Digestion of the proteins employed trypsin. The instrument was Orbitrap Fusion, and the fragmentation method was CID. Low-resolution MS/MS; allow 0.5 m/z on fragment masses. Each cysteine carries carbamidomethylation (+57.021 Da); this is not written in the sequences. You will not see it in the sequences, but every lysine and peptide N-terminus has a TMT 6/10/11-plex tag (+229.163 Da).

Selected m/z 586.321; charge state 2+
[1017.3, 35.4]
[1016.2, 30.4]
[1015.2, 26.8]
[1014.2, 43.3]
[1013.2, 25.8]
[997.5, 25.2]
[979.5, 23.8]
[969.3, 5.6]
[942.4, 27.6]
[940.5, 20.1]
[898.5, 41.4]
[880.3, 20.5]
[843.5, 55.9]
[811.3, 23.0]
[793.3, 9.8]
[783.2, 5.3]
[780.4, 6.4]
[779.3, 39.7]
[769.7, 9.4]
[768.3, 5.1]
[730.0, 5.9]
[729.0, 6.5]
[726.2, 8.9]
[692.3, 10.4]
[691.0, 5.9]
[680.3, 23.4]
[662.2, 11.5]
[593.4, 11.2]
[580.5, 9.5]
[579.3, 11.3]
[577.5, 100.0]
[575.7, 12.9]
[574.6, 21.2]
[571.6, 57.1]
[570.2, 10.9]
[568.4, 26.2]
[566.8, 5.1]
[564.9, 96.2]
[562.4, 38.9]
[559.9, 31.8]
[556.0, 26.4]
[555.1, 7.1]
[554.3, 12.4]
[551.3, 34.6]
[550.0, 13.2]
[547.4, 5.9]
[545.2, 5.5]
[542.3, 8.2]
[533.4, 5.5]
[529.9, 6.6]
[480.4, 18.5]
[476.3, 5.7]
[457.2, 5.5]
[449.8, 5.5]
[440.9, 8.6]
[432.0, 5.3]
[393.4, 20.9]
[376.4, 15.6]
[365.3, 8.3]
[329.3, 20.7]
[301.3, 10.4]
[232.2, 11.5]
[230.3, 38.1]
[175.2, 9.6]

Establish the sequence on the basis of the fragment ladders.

The precursor sits at m/z 586.321 with charge 2+, so the neutral mass is 1170.627 Da.

Take water plus a proton (19.018) as the start and read the y series from the C-terminus:
y1 175.2: +156.2 = R
y(n) 579.3: +404.1 = unidentified residues
y(n) 692.3: +113.0 = L/I
y(n) 779.3: +87.0 = S
Step from the final y ion to the whole peptide (MH+): 392.3 = Y with the terminal +229.16

b series from the N-terminal end, starting value H+ (1.007):
b2 480.4: +479.4 = a gap (could be H + L/I, or S + Y, after taking off the terminal +229.16, in either order)
b3 593.4: +113.0 = L/I
b4 680.3: +86.9 = S
b5 811.3: +131.0 = M
b6 898.5: +87.2 = S
b7 997.5: +99.0 = V
How far from the last b ion to MH+ minus water? 156.1 = R

Matched to YSLSMSVR, 1170.627 Da calc. Note that the steps do not separate L from I.

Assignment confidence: 99%
Matched peaks: y1 175.2, a1 365.3, b2 480.4, p-H2O(2+) 577.5, y5 579.3, b3 593.4, b4 680.3, y6 692.3, y7 779.3, y7+i 780.4, b5-H2O 793.3, b5 811.3, b6-H2O 880.3, b6 898.5, b7-H2O 979.5, b7 997.5